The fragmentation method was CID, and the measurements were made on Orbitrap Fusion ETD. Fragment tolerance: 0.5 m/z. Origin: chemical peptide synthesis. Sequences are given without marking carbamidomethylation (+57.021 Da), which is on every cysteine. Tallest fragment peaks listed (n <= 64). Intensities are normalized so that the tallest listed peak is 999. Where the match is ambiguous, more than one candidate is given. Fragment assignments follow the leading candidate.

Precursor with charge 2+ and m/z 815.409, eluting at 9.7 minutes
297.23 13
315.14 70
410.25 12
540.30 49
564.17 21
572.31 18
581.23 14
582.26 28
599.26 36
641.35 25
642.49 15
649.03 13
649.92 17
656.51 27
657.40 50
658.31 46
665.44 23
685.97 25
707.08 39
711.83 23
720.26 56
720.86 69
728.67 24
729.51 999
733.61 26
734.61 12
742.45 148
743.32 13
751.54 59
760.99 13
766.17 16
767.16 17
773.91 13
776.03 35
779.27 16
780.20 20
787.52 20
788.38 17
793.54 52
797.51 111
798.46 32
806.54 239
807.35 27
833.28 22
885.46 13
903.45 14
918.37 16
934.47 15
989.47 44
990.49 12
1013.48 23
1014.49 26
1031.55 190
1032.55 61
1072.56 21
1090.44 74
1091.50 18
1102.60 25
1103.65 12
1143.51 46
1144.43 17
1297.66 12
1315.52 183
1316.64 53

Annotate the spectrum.
  315.14 y_3
  540.30 y_5
  582.26 b_7-NH3
  599.26 b_7
  641.35 y_6
  657.40 y_12++
  685.97 y_13++
  729.51 y_14++
  742.45 b_15++
  797.51 y_7
  798.46 y_7 iso1
  806.54 precursor-H2O++
  833.28 b_9
  989.47 b_10
  990.49 b_10 iso1
  1013.48 y_9-H2O
  1014.49 y_9-NH3
  1031.55 y_9
  1032.55 y_9 iso1
  1072.56 b_11-H2O
  1090.44 b_11
  1091.50 b_11 iso1
  1102.60 y_10
  1103.65 y_10 iso1
  1315.52 b_13
  1316.64 b_13 iso1

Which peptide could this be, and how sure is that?
1. GDSGPNAPHRTPQPAK (confidence 99%)

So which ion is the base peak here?
What appears at m/z 729.51 is y_14++, namely the last 14 residues (SGPNAPHRTPQPAK), charge 2+.

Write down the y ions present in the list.
y3, y5, y6, y7, y9, y10, y12, y13 and y14.

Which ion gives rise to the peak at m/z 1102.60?
The peak at m/z 1102.60 is y_10: the last 10 residues (APHRTPQPAK), charge 1+.

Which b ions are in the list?
b7, b9, b10, b11, b13 and b15.